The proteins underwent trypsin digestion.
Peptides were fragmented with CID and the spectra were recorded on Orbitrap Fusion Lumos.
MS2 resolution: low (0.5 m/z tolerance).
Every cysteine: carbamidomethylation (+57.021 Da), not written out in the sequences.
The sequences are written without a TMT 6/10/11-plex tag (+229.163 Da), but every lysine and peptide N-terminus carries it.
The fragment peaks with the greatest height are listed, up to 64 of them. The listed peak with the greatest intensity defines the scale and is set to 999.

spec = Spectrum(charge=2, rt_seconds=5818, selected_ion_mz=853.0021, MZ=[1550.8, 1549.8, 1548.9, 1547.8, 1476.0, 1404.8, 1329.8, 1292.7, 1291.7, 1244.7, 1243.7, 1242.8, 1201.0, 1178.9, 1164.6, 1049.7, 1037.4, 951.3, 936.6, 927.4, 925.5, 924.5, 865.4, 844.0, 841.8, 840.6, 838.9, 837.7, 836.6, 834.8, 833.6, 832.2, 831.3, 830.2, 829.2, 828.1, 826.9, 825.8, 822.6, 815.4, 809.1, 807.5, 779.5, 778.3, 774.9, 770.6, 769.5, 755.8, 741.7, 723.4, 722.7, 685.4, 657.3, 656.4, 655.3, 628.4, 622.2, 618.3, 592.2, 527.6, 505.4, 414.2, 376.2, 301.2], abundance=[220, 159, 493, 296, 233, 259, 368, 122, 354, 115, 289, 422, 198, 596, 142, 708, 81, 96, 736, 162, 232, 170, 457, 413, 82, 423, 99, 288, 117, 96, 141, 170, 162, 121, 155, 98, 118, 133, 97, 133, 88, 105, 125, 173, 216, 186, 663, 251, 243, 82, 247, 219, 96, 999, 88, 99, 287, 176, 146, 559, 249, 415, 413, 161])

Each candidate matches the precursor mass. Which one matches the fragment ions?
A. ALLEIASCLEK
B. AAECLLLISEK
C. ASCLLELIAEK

The answer is A, ALLEIASCLEK. Ion types: b and y; matched: 19 for A, 8 for B and 7 for C.

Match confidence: 0.99
Annotation:
301.2	b1+
376.2	y1+
414.2	b2+
505.4	y2+
527.6	b3+
618.3	y3+
628.4	a4+
656.4	b4+
657.3	b4+ M+1
769.5	b5+
770.6	b5+ M+1
778.3	y4+
822.6	b6-H2O+
840.6	b6+
841.8	b6+ M+1
844.0	prec-H2O++
865.4	y5+
927.4	b7+
936.6	y6+
1049.7	y7+
1178.9	y8+
1291.7	y9+
1292.7	y9+ M+1
1329.8	b10+
1404.8	y10+